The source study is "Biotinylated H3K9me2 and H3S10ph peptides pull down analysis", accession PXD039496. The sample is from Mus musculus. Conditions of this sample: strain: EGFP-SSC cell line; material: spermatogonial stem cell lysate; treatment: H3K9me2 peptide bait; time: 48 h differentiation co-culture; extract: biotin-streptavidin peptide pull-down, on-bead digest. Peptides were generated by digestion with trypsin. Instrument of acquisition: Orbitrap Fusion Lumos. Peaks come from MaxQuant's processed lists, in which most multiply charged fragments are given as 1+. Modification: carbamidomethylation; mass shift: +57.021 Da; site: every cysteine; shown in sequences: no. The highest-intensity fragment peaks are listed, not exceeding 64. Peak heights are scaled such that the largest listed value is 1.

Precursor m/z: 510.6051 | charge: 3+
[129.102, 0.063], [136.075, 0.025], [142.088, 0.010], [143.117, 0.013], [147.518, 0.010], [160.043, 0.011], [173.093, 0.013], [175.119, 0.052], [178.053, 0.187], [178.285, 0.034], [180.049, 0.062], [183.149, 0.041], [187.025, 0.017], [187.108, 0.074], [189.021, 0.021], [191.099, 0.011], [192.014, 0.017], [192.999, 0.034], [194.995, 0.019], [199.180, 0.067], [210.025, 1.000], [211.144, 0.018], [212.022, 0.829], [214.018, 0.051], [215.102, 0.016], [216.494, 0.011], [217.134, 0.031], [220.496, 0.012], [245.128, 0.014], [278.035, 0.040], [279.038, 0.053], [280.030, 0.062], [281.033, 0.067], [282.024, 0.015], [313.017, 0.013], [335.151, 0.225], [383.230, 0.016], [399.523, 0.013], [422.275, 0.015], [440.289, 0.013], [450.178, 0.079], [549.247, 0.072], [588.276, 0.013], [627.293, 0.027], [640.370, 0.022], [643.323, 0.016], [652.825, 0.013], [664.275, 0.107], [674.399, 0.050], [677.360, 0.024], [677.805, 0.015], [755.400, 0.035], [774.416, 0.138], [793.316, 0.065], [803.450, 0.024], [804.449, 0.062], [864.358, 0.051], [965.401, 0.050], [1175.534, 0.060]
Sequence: IIKPITAEDVDCR 99%
Modified residues: only the fixed ones
Calculated mass: 1528.7919 Da
Error: +1.0 ppm
Share of listed intensity explained: 21%
Cleavages seen: 9 of 12
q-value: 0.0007
Species: Mus musculus
Measured neutral mass: 1528.793 Da
Specificity: one end was not made by the enzyme
Residues the ladder does not order: I1-K3, P4-I5
Identified fragments: y1 = 175.119, y2 = 335.151, y3 = 450.178, y4 = 549.247, y5 = 664.275, y6 = 793.316, y7 = 864.358, y8 = 965.401, y10 = 1175.534, y10(2+) = 588.276, a2 = 199.180, internal PITA = 383.230, internal KPIT = 440.289